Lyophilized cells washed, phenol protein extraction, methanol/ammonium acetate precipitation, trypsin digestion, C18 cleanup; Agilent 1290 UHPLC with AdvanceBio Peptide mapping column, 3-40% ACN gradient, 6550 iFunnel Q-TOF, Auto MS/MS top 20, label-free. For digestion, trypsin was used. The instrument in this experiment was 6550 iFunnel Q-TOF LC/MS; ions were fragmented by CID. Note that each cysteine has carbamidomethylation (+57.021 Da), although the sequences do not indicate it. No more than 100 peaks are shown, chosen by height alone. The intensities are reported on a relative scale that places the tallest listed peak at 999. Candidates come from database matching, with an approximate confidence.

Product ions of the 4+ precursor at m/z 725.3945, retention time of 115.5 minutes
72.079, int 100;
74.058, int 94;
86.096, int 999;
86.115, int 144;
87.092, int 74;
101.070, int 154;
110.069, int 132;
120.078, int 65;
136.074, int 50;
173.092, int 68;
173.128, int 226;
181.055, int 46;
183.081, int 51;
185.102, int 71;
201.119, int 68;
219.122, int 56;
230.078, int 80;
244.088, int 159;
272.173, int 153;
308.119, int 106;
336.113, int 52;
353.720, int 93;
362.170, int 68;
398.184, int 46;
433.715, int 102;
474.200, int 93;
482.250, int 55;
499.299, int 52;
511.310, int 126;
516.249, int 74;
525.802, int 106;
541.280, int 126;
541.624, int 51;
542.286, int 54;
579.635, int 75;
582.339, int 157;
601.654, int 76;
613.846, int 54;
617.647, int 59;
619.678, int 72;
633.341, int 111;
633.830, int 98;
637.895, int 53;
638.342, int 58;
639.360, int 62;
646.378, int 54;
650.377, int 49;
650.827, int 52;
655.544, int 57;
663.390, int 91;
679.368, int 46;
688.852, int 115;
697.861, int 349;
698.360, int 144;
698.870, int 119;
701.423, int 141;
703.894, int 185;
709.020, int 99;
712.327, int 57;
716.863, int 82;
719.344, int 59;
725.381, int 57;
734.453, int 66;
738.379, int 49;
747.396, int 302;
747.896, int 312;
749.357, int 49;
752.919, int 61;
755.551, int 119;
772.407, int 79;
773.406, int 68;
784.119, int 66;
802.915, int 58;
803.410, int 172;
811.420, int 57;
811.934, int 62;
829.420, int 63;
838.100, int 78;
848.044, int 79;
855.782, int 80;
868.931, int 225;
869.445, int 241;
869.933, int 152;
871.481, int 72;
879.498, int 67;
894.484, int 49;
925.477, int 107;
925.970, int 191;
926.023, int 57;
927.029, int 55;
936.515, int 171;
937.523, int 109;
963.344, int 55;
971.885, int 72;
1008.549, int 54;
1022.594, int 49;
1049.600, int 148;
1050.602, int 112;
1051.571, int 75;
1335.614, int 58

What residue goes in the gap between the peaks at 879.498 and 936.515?
Observed 57.017, residue mass 57.021, matched to glycine (G).

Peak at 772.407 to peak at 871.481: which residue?
Observed 99.074, residue mass 99.068, matched to valine (V).

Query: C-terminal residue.
Arginine (R)

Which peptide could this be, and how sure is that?
#1 SLSVHLIEGIIDQVEGTVHVSWVQPR (99%)

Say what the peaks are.
272.173: y2+ | 499.299: y4+ | 772.407: y6+ | 871.481: y7+ | 1008.549: y8+ | 633.341: y11++ | 697.861: y12++ | 747.396: y13++ | 811.420: y14++ | 541.280: y14+++ | 868.931: y15++ | 579.635: y15+++ | 925.477: y16++ | 838.100: y22+++ | 879.498: b8+ | 936.515: b9+ | 1049.600: b10+ | 639.360: b12++ | 752.919: b14++ | 688.852: y12-H2O++ | 738.379: y13-H2O++ | 802.915: y14-NH3++ | 173.128: a2+ | 72.079: V immonium | 86.096: L/I immonium | 101.070: Q immonium | 110.069: H immonium | 698.360: y12++ M+1 | 747.896: y13++ M+1 | 773.406: y6+ M+1 | 937.523: b9+ M+1 | 1050.602: b10+ M+1

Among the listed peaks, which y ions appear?
y2, y4, y6, y7, y8, y11, y12, y13, y14, y15, y16 and y22.